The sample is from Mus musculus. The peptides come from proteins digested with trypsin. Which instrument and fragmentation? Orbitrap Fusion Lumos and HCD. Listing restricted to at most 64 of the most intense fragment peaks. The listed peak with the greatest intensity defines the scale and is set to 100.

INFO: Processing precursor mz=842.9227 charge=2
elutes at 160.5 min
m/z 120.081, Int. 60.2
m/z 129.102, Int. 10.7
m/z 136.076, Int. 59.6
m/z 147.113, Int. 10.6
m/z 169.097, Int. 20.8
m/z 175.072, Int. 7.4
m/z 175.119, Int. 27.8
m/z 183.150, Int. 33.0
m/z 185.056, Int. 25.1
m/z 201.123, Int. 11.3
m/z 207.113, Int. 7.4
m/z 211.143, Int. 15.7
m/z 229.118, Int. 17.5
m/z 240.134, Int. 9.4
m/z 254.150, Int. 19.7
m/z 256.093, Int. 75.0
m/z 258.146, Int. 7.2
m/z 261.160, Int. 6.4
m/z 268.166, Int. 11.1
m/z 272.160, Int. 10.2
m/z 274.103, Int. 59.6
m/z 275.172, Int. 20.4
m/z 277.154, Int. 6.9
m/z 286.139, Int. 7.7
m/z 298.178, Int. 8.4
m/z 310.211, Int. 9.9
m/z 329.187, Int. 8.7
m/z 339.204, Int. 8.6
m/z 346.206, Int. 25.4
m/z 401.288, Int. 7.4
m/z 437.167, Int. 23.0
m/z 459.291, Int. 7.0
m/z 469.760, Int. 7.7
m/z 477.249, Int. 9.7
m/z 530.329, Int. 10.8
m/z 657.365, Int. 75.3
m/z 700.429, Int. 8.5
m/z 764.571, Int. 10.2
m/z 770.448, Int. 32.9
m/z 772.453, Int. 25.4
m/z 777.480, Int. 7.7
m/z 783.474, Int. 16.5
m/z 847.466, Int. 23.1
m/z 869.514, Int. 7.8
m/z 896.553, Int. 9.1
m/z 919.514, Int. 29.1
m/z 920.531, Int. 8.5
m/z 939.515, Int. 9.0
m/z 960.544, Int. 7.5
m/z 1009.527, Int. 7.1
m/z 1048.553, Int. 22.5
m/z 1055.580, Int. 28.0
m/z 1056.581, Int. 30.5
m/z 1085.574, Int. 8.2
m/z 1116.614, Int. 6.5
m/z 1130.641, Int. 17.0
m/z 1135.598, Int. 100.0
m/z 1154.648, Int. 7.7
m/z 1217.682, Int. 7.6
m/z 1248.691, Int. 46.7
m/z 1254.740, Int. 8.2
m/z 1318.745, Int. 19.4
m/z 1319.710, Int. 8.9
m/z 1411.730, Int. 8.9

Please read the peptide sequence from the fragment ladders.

A neutral mass of 1683.831 Da follows from the precursor at m/z 842.9227 with charge 2+.

Here is the y series, read from the C-terminus and starting from water plus a proton (19.018):
y1 175.119: +156.101 = R
y3 401.288: +226.169 = tentatively L/I + L/I
y4 530.329: +129.041 = E
y6 772.453: +242.124 = perhaps E + L/I, or K + N (order unknown)
y7 919.514: +147.061 = F
y8 1048.553: +129.039 = E
y9 1135.598: +87.045 = S
y10 1248.691: +113.093 = L/I
Interval from the last y ion to the full peptide (MH+): 436.15 = a gap of unknown composition

b series, N-terminal residue first, counted from a proton (1.007):
b ion 274.103: +273.096 = perhaps C(+57.02) + L/I, or S + W (order unknown)
b ion 437.167: +163.064 = Y

The steps fix [273.096 Da]YLSEF[242.124 Da]E[226.169 Da]R, where a mass stands for residues that they leave open. Each L may be isoleucine.

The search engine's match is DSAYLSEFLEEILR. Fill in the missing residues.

273.096: DSA, 273.096 by calculation
242.124: LE, 242.127 by calculation
226.169: IL, 226.168 by calculation
Peptide mass: 1683.836 Da (calculated).

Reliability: confident, 99%
Fragment ions: y(1) (175.119); y(3) (401.288); y(4) (530.329); y(6) (772.453); y(7) (919.514); y(8) (1048.553); y(9) (1135.598); y(10) (1248.691); y(11) (1411.730); b(3) (274.103); b(4) (437.167); b(2)-H2O (185.056); b(3)-H2O (256.093); a(2) (175.072); int. LS (201.123); int. FL (261.160); int. YL (277.154); imm(F) (120.081); imm(Y) (136.076)
Looks chimeric with: GTLM(+15.99)ELGISPIVTSGLIMQLLAGAK, charge 3, m/z 843.80; its peaks: y(1) (147.113); b(3) (272.160); y(3) (275.172); y(4) (346.206); y(5) (459.291)